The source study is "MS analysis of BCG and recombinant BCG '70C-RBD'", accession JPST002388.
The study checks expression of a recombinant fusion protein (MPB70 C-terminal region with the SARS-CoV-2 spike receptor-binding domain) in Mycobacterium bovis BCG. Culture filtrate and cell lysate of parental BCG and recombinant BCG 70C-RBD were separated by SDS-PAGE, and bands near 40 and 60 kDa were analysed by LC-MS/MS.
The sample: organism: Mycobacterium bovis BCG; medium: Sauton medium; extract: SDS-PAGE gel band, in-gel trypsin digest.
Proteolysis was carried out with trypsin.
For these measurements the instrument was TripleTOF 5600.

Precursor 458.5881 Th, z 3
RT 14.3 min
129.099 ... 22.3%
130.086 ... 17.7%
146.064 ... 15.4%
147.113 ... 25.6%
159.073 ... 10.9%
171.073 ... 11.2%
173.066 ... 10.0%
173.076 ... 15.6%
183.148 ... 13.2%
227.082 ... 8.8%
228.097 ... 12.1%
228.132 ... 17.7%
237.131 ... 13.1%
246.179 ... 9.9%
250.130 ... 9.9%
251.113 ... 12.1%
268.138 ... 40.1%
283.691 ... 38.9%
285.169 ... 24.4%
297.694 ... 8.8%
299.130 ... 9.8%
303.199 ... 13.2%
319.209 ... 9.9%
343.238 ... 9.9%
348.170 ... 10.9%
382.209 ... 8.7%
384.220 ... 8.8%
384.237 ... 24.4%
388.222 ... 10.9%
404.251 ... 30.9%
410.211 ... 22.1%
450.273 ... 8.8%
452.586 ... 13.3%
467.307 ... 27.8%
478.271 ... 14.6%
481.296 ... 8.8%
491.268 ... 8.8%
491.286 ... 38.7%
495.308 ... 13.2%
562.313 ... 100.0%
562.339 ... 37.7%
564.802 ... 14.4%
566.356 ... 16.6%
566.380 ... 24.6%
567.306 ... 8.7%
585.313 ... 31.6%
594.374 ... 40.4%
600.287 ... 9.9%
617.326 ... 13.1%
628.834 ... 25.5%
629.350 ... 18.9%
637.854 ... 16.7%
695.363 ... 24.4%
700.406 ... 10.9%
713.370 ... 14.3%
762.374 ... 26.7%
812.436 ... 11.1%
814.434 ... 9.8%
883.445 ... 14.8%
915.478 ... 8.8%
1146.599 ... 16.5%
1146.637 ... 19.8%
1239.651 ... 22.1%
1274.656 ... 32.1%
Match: VQRPLW(diox)ASTGVK
Confidence in the match: probable
Close rivals: none close
Modifications: dioxidation on W6
Chemical formula: C61H100N18O18
Explained intensity: 56%
Measured neutral mass: 1372.742 Da
Peak annotations: 562.313: y6 | 594.374: b5 | 491.286: y5 | 1274.656: y11 | 585.313: internal RPLW(diox) | 404.251: y4 | 762.374: y7-18 | 147.113: y1 | 628.834: y11-18^2+ | 566.380: a5 | 285.169: internal QR | 384.237: b3 | 129.099: y1-18 | 1146.637: y10 | 629.350: y11-17^2+ | 130.086: y1-17 | 228.132: b2 | 637.854: y11^2+ | 883.445: b7 | 564.802: b10^2+ | 452.586: p-18^3+ | 303.199: y3 | 495.308: internal QRPL | 237.131: y5-18^2+ | 812.436: b6 | 159.073: internal AS | 246.179: y2 | 297.694: b5^2+ | 481.296: b4